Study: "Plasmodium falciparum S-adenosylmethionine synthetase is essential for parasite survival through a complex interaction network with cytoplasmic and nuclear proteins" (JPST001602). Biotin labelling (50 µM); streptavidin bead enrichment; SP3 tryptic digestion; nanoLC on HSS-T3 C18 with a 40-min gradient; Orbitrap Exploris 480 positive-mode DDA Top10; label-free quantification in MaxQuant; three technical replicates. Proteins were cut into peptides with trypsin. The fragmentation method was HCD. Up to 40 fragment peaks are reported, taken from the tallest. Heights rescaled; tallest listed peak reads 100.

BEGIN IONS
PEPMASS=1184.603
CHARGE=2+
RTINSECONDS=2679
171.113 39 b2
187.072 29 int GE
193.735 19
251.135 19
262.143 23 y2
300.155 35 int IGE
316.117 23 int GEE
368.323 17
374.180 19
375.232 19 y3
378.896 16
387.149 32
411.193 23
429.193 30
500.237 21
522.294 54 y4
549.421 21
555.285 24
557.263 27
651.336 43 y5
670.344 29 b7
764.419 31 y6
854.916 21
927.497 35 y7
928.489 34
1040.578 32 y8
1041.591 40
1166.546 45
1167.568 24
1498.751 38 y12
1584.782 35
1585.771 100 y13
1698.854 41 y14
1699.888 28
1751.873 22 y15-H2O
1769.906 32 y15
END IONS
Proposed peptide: AVIGEEALSN(deam)DDILYLEFLDK (90%)
Elemental formula: C107H166N22O38 | Monoisotopic mass: 2367.1733 Da | Bond coverage: 12 of 20 | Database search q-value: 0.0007 | Stretches of unproven order: A1-V2, I3-E6, N10-I13, D20-K21